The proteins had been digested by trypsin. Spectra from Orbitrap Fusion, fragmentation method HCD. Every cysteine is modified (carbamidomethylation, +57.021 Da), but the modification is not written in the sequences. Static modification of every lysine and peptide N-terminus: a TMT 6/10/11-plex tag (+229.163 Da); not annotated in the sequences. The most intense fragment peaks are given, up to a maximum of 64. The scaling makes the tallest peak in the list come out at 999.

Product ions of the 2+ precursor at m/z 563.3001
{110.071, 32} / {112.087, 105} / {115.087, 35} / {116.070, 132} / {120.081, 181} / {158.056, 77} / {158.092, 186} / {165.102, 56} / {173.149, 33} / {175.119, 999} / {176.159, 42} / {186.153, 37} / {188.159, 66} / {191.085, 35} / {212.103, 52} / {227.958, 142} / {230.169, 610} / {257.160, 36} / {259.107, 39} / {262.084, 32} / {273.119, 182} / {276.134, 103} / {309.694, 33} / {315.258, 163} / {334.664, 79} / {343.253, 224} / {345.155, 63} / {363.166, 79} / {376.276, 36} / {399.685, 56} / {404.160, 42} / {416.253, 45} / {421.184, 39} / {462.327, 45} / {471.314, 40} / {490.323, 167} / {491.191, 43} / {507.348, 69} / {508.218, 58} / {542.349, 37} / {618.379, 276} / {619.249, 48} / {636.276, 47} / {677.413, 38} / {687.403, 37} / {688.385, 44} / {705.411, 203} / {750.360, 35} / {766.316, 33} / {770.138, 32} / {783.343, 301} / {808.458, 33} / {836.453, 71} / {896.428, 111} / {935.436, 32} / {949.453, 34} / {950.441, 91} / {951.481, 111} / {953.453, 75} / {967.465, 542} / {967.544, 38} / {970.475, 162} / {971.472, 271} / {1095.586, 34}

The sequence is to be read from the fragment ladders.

Precursor: m/z 563.3001; charge: 2+; neutral mass: 1124.586 Da.

y ladder from the C-terminus, baseline water + proton = 19.018:
y1 175.119: +156.101 = R
y3 421.184: +246.065 = possibly D + M
y4 508.218: +87.034 = S
y5 636.276: +128.058 = Q
y6 783.343: +147.067 = F
What is left from the last y ion to MH+: 342.25 = L/I with the terminal +229.16

Starting from a proton (1.007), the b series reads from the N-terminus:
b1 343.253: +342.246 = L/I with the terminal +229.16
b2 490.323: +147.070 = F
b3 618.379: +128.056 = Q
b4 705.411: +87.032 = S
b5 836.453: +131.042 = M
b6 951.481: +115.028 = D
Mass difference, last b ion to MH+ minus H2O: 156.10 = R

The match is the peptide IFQSMDR. Its calculated mass is 1124.585 Da. The ladders do not distinguish L from I.

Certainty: firm, 99%
Peaks accounted for: 112.087 -> imm(R-NH3); 120.081 -> imm(F); 158.092 -> y1-NH3+; 175.119 -> y1+; 230.169 -> cleaved tag; 273.119 -> y2-NH3+; 276.134 -> int(FQ); 315.258 -> a1+; 343.253 -> b1+; 345.155 -> int(FQS-H2O); 363.166 -> int(FQS); 404.160 -> y3-NH3+; 421.184 -> y3+; 462.327 -> a2+; 490.323 -> b2+; 491.191 -> y4-NH3+; 508.218 -> y4+; 618.379 -> b3+; 619.249 -> y5-NH3+; 636.276 -> y5+; 677.413 -> a4+; 687.403 -> b4-H2O+; 688.385 -> b4-NH3+; 705.411 -> b4+; 766.316 -> y6-NH3+; 783.343 -> y6+; 808.458 -> a5+; 836.453 -> b5+; 951.481 -> b6+